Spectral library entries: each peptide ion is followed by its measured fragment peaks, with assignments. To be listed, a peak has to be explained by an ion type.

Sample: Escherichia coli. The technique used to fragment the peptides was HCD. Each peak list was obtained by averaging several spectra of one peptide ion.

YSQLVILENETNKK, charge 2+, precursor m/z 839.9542
129.103 15 y1-H2O
130.087 7 y1-NH3
136.076 24 Imm-Y
147.113 11 y1
214.155 6 int QL-CO
223.108 15 a2
233.092 4 b2-H2O
242.150 9 int QL
251.103 8 b2
275.208 4 y2
329.182 17 int SQL
341.219 7 int QLV
361.151 28 b3-H2O
379.161 42 b3
389.251 7 y3
428.251 11 int SQLV
464.251 13 a4
474.235 5 b4-H2O
490.299 11 y4
492.246 36 b4
563.320 9 a5
573.306 8 b5-H2O
591.314 18 b5
619.343 5 y5
704.400 6 b6
705.899 6 y12-H2O^2
706.395 8 y12-NH3^2
714.903 16 y12^2
715.395 16 y12^2 13C
716.354 4 y6-NH3
733.385 19 y6
758.423 6 y13^2
844.415 7 y7-H2O
845.407 5 y7-NH3
862.428 33 y7
958.489 6 y8-NH3
975.512 63 y8
1070.584 5 y9-H2O
1071.572 10 y9-NH3
1088.595 100 y9
1169.652 4 y10-H2O
1170.641 6 y10-NH3
1187.665 60 y10
1300.750 23 y11
Est. probability: 0.99

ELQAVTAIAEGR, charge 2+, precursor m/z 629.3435
101.071 31 Imm-Q
102.055 11 a1
112.087 12 Imm-R-NH3
158.093 20 y1-NH3
175.119 100 y1
215.139 86 a2
225.123 18 b2-H2O
232.141 21 y2
243.135 17 b2
353.182 33 b3-H2O
371.192 11 b3
432.219 14 y4
545.304 17 y5
616.344 19 y6
717.388 57 y7
816.459 28 y8
887.495 35 y9
1015.557 29 y10
Est. probability: 0.99

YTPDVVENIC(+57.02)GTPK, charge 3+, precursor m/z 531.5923
129.102 50 y1-H2O
130.086 12 y1-NH3
133.043 14 Imm-C(cam)
136.075 100 Imm-Y
147.113 27 y1
185.092 14 int PD-CO
201.123 12 int VE-CO
213.087 85 int PD
226.154 18 y2-H2O
229.118 10 int VE
237.123 69 a2
244.093 14 int EN
244.165 85 y2
265.118 38 b2
312.155 89 int PDV
319.108 15 int C(+57.02)GT
384.225 29 y4-H2O
385.212 8 y4-NH3
402.236 18 y4
411.224 21 int PDVV
540.263 14 int PDVVE
544.253 16 y5-H2O
548.271 8 a5
558.255 18 b5-H2O
562.264 82 y5
576.264 17 b5
657.328 15 b6-H2O
789.392 31 y7
901.405 19 b8-NH3
918.432 31 b8
Est. probability: 0.99